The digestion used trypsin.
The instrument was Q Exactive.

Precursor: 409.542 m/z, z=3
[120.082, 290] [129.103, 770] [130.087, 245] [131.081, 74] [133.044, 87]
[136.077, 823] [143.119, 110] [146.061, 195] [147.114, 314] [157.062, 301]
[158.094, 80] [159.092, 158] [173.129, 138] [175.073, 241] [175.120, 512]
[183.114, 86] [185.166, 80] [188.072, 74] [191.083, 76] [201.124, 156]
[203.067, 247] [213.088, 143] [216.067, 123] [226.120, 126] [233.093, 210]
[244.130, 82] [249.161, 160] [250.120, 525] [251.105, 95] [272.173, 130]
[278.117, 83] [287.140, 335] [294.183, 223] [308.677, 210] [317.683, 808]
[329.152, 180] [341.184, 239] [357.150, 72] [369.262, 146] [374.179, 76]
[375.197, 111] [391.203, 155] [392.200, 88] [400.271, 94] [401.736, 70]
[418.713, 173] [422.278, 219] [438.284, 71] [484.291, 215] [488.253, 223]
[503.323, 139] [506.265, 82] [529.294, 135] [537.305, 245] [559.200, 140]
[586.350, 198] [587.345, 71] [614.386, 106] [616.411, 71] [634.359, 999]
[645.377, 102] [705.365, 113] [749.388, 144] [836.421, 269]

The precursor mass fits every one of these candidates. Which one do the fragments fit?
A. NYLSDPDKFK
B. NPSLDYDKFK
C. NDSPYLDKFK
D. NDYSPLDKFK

Chosen: A (NYLSDPDKFK). Ion types: b and y; matched: 12 for A, 4 for B, 4 for C and 4 for D.

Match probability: 99%
Annotated peaks: y5 at 634.359 | imm. Y at 136.077 | y5 2+ at 317.683 | y1-H2O at 129.103 | a2 at 250.120 | y1 at 147.114 | imm. F at 120.082 | y7 at 836.421 | internal-SD at 203.067 | y1-NH3 at 130.087 | y4 at 537.305 | internal-SD-CO at 175.073 | internal-PDK at 341.184 | y2 at 294.183 | internal-PDKF at 488.253 | y3 at 422.278 | y5-H2O 2+ at 308.677 | y7 2+ at 418.713 | internal-LS at 201.124 | b3 at 391.203 | y6 at 749.388 | internal-DP at 213.088 | internal-LS-CO at 173.129 | y6 2+ at 375.197 | internal-LS-H2O at 183.114 | b2 at 278.117 | internal-DK at 244.130